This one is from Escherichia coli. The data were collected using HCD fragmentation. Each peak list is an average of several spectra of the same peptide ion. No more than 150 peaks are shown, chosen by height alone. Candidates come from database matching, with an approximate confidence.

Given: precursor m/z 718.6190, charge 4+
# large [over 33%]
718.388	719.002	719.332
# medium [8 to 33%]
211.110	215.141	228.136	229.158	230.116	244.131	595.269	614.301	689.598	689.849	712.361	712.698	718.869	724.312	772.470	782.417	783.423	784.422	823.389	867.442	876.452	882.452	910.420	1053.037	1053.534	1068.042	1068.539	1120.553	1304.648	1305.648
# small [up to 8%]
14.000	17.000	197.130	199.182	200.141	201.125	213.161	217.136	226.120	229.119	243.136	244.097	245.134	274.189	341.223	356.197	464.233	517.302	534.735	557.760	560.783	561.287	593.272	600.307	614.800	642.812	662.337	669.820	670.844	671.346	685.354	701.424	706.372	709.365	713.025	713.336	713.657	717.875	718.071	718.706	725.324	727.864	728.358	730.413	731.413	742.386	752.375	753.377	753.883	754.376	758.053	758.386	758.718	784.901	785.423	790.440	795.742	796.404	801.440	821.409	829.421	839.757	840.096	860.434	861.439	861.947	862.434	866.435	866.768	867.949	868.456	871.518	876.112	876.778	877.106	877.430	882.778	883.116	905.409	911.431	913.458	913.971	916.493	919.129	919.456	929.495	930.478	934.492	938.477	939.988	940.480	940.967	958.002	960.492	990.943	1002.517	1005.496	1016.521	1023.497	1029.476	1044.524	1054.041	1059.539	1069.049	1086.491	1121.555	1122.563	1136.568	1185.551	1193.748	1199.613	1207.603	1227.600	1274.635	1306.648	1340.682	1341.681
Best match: VQQM[Oxidation]IHPGVEALLLPSPISVEMSAMR + a sodium ion in place of a proton (+21.982 Da) (site open)
Conf.: 0.95
Protein match: Phenylalanine--tRNA ligase beta subunit (pheT, P07395)
Species: Escherichia coli
Labelled peaks: 464.233 is y4 | 595.269 is y5 | 724.312 is y6 | 823.389 is y7 | 910.420 is y8 | 1023.497 is y9 | 1120.553 is y10 | 560.783 is y10²⁺ | 1207.603 is y11 | 1304.648 is y12 | 709.365 is y13²⁺ | 790.440 is y22³⁺ | 228.136 is b2 | 356.197 is b3 | 753.377 is b6 | 671.346 is b12²⁺ | 727.864 is b13²⁺ | 784.422 is b14²⁺ | 876.452 is b16²⁺ | 1005.496 is y9-H2O | 1002.517 is y19-H2O²⁺ | 211.110 is b2-NH3 | 662.337 is b12-H2O²⁺ | 867.442 is b16-H2O²⁺ | 916.493 is b17-NH3²⁺ | 1016.521 is b19-NH3²⁺ | 1274.635 is b24-H2O²⁺ | 1340.682 is b25-NH3²⁺ | 200.141 is a2 | 561.287 is y10²⁺ iso1 | 725.324 is y6 iso1 | 728.358 is b13²⁺ iso1 | 754.376 is b6 iso1 | 867.949 is b16-H2O²⁺ iso1 | 868.456 is b16-H2O²⁺ iso2 | 911.431 is y8 iso1 | 1121.555 is y10 iso1 | 1122.563 is y10 iso2 | 1305.648 is y12 iso1 | 1306.648 is y12 iso2